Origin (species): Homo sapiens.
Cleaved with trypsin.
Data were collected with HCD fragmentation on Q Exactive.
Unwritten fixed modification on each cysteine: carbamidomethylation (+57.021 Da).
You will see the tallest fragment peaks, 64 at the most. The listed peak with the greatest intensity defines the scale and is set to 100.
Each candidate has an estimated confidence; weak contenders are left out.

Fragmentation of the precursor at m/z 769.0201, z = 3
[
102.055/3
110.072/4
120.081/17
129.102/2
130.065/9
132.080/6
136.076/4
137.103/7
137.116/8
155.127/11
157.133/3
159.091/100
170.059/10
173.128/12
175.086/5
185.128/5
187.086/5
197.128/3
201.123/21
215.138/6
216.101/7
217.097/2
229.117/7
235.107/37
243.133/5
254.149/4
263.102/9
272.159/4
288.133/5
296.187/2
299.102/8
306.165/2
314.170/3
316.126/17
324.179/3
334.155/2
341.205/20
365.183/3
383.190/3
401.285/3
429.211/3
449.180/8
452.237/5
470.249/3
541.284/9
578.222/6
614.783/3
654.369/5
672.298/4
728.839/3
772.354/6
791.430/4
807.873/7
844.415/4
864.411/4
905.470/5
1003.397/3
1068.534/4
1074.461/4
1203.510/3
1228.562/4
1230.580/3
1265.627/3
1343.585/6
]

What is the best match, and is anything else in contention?
DFWELASLDCYNHLAEWK(+8.01), very strong

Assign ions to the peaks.
155.13 [y1], 341.21 [y2], 470.25 [y3], 541.28 [y4], 654.37 [y5], 791.43 [y6], 905.47 [y7], 1068.53 [y8], 1228.56 [y9], 614.78 [y9++], 1343.59 [y10], 672.30 [y10++], 728.84 [y11++], 772.35 [y12++], 807.87 [y13++], 864.41 [y14++], 263.10 [b2], 449.18 [b3], 578.22 [b4], 137.12 [y1-H2O], 324.18 [y2-NH3], 452.24 [y3-H2O], 235.11 [a2], 157.13 [LA-CO internal], 173.13 [SL-CO internal], 185.13 [LA internal], 201.12 [SL internal], 215.14 [EL-CO internal], 229.12 [LD internal], 243.13 [EL internal], 254.15 [LAS-H2O internal], 272.16 [LAS internal], 288.13 [WE-CO internal], 314.17 [ELA internal], 316.13 [WE internal], 334.16 [FW internal], 429.21 [WEL internal], 102.06 [imm E], 110.07 [imm H], 120.08 [imm F], 136.08 [imm Y], 159.09 [imm W]

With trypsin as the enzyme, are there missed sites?
No missed sites.

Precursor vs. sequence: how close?
The computed m/z is 769.0206; the error is therefore -0.7 ppm.

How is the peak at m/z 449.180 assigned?
The ion at m/z 449.180 is b3, corresponding to the first 3 residues (DFW), charge 1+.

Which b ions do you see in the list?
b2, b3 and b4.